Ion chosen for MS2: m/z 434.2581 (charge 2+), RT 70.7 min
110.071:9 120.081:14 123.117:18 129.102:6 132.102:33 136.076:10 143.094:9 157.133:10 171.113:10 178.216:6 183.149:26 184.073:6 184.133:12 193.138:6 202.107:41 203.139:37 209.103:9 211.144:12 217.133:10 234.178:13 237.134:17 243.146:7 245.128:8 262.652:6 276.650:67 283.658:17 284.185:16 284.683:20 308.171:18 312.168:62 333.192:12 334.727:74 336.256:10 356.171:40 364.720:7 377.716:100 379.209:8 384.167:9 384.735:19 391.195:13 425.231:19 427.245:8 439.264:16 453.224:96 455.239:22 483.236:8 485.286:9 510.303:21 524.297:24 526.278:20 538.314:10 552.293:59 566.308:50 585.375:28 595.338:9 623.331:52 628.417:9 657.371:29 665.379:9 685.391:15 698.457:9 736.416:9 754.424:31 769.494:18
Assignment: LPFAHVAI, 99%
PTMs: none | Formula: C43H66N10O9 | Calculated mass: 866.5014 Da | Precursor mass error: +0.3 ppm | Share of listed intensity explained: 52% | Bond coverage: 7 of 7 | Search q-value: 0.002 | Source protein: Cytochrome b-c1 complex subunit 1, mitochondrial (UQCRC1, P31930) | Species: Homo sapiens | Precursor neutral mass: 866.502 Da | Residues the ladder does not order: none
Marked peaks: Imm-H (110.071), Imm-F (120.081), y1 (132.102), a2 (183.149), y2 (203.139), b2 (211.144), b5++ (283.658), AHV internal (308.171), b6++ (333.192), FAH internal (356.171), y7++ (377.716), AHVA internal (379.209), y4 (439.264), PFAH internal (453.224), FAHV internal (455.239), y5 (510.303), a5 (538.314), PFAHV internal (552.293), b5 (566.308), PFAHVA internal (623.331), y6 (657.371), b6 (665.379), b7 (736.416), y7 (754.424)

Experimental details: The sample was obtained from Homo sapiens. Conditions of this sample: extract: HLA-I bound peptides (immunoprecipitation). Was there a digestion step? No, the peptides were measured without protease treatment. Mass spectrometer Orbitrap Fusion Lumos, fragmentation HCD.